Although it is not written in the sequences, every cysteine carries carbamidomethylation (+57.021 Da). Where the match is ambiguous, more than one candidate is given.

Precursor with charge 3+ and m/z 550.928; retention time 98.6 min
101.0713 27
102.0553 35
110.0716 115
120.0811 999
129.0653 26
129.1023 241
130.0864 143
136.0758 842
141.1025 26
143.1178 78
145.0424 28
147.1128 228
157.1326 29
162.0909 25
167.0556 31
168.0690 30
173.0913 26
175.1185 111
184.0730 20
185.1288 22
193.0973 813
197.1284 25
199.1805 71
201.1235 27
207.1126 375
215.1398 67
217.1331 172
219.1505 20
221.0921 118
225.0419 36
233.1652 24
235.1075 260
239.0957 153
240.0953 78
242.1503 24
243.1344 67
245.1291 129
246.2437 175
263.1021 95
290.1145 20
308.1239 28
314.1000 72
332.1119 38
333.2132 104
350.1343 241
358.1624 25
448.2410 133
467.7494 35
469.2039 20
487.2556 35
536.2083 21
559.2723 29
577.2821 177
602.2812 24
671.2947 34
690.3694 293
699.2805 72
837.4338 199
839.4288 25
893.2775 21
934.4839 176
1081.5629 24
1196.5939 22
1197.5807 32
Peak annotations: [(147.1128, "y1 +K"), (333.2132, "y3 +SV"), (448.2410, "y4 +D"), (577.2821, "y5 +E"), (690.3694, "y6 +L"), (837.4338, "y7 +F"), (934.4839, "y8 +P"), (467.7494, "y8 2+"), (1081.5629, "y9 +F"), (1196.5939, "y10 +D"), (221.0921, "b2 +GY"), (308.1239, "b3 +S"), (129.1023, "y1-H2O"), (130.0864, "y1-NH3"), (559.2723, "y5-H2O"), (290.1145, "b3-H2O"), (699.2805, "b6-H2O"), (193.0973, "a2"), (207.1126, "int SF-CO"), (215.1398, "int LE-CO"), (217.1331, "int FP-CO"), (235.1075, "int SF"), (243.1344, "int LE"), (245.1291, "int FP"), (263.1021, "int FD"), (314.1000, "int EDS-H2O"), (332.1119, "int EDS"), (350.1343, "int SFD"), (358.1624, "int LED"), (487.2556, "int PFLE"), (602.2812, "int PFLED"), (102.0553, "immonium E"), (120.0811, "immonium F"), (136.0758, "immonium Y")]
Candidate sequences:
1. GYSFDFPFLEDSVK, 99%
Modifications: none; Elemental formula: C79H107N15O24; Theoretical neutral mass: 1649.7613 Da; Backbone bonds with an ion: 11 of 13; Source protein: Flavin-containing monooxygenase 5 (FMO5, P49326); Protein's organism: Homo sapiens; Residues whose order the peaks leave open: G1-Y2, S12-V13

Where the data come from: Origin (species): Homo sapiens. Recorded for this sample: material: liver tissue; method: LC-MS/MS, Q Exactive HF. Fragmentation was done with HCD.